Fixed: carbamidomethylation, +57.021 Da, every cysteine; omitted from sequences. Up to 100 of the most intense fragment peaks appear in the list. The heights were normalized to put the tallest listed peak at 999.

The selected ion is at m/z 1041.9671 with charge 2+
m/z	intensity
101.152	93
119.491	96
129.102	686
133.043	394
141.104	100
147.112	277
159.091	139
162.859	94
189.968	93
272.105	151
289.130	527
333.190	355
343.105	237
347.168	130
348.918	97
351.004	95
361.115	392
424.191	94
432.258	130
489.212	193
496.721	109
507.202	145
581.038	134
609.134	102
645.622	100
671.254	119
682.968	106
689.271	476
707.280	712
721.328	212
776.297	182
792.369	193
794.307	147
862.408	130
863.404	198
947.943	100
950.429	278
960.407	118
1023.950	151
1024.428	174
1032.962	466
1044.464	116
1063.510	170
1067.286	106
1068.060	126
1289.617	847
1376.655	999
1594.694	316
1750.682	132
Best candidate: EACKW(diox)SPELSAACEVWK (fairly high, 90%)
Theoretical neutral mass: 2081.9187 Da
Mass error: +0.5 ppm
Marked peaks: 129.102 = y1-H2O, 133.043 = immonium C(cam), 147.112 = y1, 159.091 = immonium W, 289.130 = CK internal, 333.190 = y2, 343.105 = b3-H2O, 347.168 = KW(diox) internal, 361.115 = b3, 432.258 = y3, 489.212 = b4, 507.202 = CKW(diox) internal, 689.271 = b5-H2O, 707.280 = b5, 721.328 = y5, 776.297 = b6-H2O, 792.369 = y6, 794.307 = b6, 863.404 = y7, 950.429 = y8, 960.407 = b16-NH3++, 1032.962 = prec-H2O++, 1063.510 = y9, 1289.617 = y11, 1376.655 = y12, 1594.694 = y13

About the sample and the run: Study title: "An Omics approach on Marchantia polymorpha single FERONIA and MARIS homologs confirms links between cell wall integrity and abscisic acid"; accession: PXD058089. The sample is from Marchantia polymorpha. Conditions of this sample: run type: fraction series; material: thallus with rhizoids; pooled conditions: Tak-1, Tak-2, Mpfer-1, Mpmri-1; extract: strong cation exchange fractionation; fraction: SCX fraction 7. Digested with trypsin. The fragmentation method was HCD, and the measurements were made on Q Exactive Plus.